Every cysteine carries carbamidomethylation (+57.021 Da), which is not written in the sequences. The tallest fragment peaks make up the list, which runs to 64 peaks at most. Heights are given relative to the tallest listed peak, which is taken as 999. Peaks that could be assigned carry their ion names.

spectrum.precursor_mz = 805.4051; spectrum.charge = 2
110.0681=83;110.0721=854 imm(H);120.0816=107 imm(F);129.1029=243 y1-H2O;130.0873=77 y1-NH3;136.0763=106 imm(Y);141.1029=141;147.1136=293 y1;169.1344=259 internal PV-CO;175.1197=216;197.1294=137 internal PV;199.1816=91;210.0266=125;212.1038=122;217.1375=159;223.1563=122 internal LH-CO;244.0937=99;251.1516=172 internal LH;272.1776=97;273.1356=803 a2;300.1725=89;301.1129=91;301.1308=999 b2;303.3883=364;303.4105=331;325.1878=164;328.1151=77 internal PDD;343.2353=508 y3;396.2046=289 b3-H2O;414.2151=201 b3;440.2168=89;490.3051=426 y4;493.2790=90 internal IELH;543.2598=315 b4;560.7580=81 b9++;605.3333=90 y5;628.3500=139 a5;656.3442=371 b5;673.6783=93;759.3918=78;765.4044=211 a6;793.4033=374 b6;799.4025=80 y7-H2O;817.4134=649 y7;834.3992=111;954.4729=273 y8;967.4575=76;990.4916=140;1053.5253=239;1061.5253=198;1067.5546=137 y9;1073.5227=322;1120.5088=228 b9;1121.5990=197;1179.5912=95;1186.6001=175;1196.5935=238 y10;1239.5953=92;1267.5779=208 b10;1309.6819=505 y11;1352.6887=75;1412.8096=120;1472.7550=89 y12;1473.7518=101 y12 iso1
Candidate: HYIELHPDDFPVK 99%
Elemental formula: C76H108N18O21 | Monoisotopic mass: 1608.7936 Da | Precursor error: +1.2 ppm | Intensity explained: 70% | Bond coverage: 10 of 12 | Neutral mass: 1608.796 Da

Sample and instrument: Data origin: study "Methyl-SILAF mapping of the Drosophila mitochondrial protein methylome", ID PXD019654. The sample originates from Drosophila melanogaster. The digest was prepared with trypsin. The fragmentation method was HCD.